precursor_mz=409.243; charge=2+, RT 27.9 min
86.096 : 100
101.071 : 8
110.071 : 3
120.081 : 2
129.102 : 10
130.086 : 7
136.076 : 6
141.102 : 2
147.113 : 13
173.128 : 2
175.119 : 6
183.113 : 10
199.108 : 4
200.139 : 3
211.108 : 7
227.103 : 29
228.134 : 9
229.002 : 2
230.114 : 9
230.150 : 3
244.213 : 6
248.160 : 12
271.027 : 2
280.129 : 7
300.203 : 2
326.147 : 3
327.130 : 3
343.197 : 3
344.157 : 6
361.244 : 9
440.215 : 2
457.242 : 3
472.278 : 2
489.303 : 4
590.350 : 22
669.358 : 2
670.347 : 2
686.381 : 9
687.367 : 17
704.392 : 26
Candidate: LNTQITK
Match confidence: 0.98
Other contenders: nothing close
Mods: none; Theoretical neutral mass: 816.4705 Da; Share of listed intensity explained: 76%; Cleavages seen: 6 of 6
Fragment annotation: L/I immonium at 86.096, y6 at 704.392, y5 at 590.350, y6-NH3 at 687.367, y1 at 147.113, y2 at 248.160, y1-H2O at 129.102, y6-H2O at 686.381, y3 at 361.244, internal-TQ at 230.114, b2 at 228.134, Q immonium at 101.071, y1-NH3 at 130.086, b2-NH3 at 211.108, internal-NTQ at 344.157, y4 at 489.303, internal-TQI at 343.197, a2 at 200.139, internal-NTQ-H2O at 326.147, y2-H2O at 230.150, b4 at 457.242, y4-NH3 at 472.278, b4-NH3 at 440.215

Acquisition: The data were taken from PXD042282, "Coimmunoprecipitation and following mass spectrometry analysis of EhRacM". Biological source: Entamoeba histolytica HM-1:IMSS. Conditions of this sample: strain: HM-1:IMSS; material: trophozoites; genotype: HA-EhRacM overexpression; treatment: DSP crosslinking; medium: BIS medium; extract: anti-HA co-immunoprecipitation eluate. The protease here was trypsin. Mass spectrometer used: Orbitrap Fusion Lumos.